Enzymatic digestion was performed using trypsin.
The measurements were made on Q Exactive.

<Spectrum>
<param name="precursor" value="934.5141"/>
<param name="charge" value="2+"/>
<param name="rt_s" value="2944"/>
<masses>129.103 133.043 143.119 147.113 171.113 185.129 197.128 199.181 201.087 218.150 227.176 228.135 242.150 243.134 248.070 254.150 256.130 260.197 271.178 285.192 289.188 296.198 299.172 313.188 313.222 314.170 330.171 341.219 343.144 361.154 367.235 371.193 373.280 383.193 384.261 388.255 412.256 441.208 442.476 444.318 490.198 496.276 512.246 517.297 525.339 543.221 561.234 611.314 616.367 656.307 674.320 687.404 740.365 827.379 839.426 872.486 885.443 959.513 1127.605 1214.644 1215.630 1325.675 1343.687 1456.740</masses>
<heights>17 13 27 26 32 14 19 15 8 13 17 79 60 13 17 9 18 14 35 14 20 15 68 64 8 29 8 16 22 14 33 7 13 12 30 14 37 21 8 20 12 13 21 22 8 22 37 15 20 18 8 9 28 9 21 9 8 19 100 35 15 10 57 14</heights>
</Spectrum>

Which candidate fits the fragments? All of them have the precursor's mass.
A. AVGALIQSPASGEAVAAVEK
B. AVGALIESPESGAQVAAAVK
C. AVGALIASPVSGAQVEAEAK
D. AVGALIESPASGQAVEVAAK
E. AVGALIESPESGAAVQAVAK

D.

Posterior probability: 99%
Labelled peaks:
y1-H2O 129.103
a2 143.119
y1 147.113
b2 171.113
AL internal 185.129
LI-CO internal 199.181
y2 218.150
LI internal 227.176
b3 228.135
GAL internal 242.150
IE internal 243.134
SPA internal 256.130
y3-H2O 271.178
y3 289.188
b4 299.172
VGAL internal 341.219
EVAA internal 371.193
a5 384.261
y4 388.255
b5 412.256
PASGQ internal 441.208
PASGQA internal 512.246
y5 517.297
b6 525.339
y6 616.367
y7 687.404
y9 872.486
y10 959.513
y12 1127.605
y13 1214.644
y14-H2O 1325.675
y14 1343.687